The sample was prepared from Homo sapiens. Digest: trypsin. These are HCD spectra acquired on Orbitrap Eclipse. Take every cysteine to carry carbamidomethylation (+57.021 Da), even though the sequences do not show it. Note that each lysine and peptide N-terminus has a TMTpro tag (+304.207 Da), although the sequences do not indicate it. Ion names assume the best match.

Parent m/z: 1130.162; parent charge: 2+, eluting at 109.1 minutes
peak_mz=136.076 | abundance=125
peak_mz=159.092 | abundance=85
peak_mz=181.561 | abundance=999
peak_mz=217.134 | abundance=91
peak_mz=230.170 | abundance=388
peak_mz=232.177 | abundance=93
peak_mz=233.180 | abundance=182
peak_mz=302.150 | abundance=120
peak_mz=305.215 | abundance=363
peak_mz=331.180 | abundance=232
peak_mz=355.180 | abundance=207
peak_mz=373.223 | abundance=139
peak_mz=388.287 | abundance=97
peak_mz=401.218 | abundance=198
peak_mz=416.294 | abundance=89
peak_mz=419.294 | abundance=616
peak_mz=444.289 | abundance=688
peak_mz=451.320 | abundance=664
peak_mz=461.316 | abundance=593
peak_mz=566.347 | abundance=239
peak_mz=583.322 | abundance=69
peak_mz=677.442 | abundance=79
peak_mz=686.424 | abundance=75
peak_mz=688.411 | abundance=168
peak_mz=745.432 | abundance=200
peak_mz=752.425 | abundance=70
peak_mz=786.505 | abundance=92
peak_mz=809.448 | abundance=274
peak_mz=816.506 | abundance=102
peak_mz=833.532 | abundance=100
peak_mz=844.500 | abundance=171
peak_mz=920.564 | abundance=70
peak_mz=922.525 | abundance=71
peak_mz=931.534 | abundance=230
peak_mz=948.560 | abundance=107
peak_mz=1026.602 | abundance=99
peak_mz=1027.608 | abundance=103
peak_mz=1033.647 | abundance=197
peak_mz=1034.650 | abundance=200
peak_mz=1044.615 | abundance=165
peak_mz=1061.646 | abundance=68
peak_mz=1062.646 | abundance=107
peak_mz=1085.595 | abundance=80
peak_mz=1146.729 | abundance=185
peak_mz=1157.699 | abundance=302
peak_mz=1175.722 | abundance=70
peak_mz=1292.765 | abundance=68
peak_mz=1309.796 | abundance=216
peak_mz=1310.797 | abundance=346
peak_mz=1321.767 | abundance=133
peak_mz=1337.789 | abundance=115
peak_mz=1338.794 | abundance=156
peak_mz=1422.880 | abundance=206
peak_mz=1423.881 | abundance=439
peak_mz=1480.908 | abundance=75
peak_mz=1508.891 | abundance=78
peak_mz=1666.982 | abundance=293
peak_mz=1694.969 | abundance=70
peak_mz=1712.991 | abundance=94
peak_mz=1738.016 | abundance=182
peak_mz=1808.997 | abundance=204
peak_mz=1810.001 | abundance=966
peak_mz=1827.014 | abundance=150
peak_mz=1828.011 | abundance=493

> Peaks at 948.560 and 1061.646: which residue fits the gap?
Delta = 113.086; match: leucine or isoleucine (L/I) (residue mass 113.084).

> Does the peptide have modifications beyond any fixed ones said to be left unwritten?
No reportable modification.

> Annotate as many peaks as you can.
y1 +K at 451.32; y2 +D at 566.35; y3 +W at 752.43; y4 +G at 809.45; y5 +I at 922.53; y6 +Y at 1085.60; b1 +R at 461.32; b6 at 948.56; b7 +L at 1061.65; b9 +LY at 1337.79; b13 at 1809.00; b3-NH3 at 688.41; b4-NH3 at 745.43; b5-NH3 at 844.50; b6-NH3 at 931.53; b7-NH3 at 1044.62; b8-NH3 at 1157.70; a3 at 677.44; a6 at 920.56; a7 at 1033.65; a9 at 1309.80; PFG internal at 302.15; PFGV internal at 401.22; immonium Y at 136.08; immonium W at 159.09; tag ion at 305.22; a7 isotope at 1034.65; a9 isotope at 1310.80; b9 isotope at 1338.79

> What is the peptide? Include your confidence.
RPFGVSLLYIGWDK [high]

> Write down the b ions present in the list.
b1, b6, b7, b9 and b13.

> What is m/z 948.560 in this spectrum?
m/z 948.560: b6, the first 6 residues (RPFGVS), charge 1+.

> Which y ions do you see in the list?
y1, y2, y3, y4, y5 and y6.

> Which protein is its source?
Proteasome subunit alpha type-4 (PSMA4, P25789), residues 128 to 141.